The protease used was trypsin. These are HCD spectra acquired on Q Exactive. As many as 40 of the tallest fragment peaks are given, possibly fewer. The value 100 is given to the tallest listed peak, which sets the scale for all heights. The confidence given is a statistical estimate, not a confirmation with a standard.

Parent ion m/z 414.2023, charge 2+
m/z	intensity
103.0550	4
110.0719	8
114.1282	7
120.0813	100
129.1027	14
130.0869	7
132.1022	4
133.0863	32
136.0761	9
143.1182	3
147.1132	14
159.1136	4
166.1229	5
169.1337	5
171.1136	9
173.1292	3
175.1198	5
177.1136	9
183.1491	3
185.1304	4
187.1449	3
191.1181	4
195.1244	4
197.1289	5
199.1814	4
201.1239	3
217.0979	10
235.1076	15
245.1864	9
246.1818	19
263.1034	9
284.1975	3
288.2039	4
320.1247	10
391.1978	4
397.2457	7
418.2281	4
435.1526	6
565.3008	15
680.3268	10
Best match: FDFGDVK, very strong
Mass error: +4.7 ppm
Intensity explained: 56%
Backbone bonds with an ion: 5 of 6
Observed mass: 826.390 Da
Identified fragments: 120.0813 = immonium F | 129.1027 = y1-H2O | 130.0869 = y1-NH3 | 147.1132 = y1 | 235.1076 = a2 | 246.1818 = y2 | 263.1034 = b2 | 320.1247 = internal DFG | 418.2281 = y4 | 435.1526 = internal DFGD | 565.3008 = y5 | 680.3268 = y6